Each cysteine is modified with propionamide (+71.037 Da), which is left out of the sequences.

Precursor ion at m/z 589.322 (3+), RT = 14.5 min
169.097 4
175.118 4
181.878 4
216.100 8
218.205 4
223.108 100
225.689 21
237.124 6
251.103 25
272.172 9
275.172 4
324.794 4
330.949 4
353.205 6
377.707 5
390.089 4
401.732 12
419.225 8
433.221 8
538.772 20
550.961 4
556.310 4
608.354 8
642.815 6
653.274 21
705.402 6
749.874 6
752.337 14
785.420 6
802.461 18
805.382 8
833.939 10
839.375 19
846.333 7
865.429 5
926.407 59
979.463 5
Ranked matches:
- VPAARPM[+15.9949]PQPPPAAPPR - 90%
Modified residues: oxidation on M7
Molecular formula: C79H128N24O20S
Share of listed intensity explained: 17%
Neutral mass: 1764.944 Da
Fragment ions:
175.118: y1
272.172: y2
608.354: y6
705.402: y7
353.205: y7²⁺
802.461: y8
401.732: y8²⁺
785.420: y15²⁺
833.939: y16²⁺

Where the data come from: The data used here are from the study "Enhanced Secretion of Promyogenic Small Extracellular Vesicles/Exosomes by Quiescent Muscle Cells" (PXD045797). The sample under study is from Mus musculus. Conditions of this sample: strain: C2C12A2 myoblast subclone; material: small extracellular vesicles (exosomes) from culture supernatant; extract: ultracentrifugation exosome pellet, SDS-PAGE in-gel trypsin digest. Peptides were generated by digestion with trypsin. The spectra come from Orbitrap Exploris 240, and fragmentation was by HCD.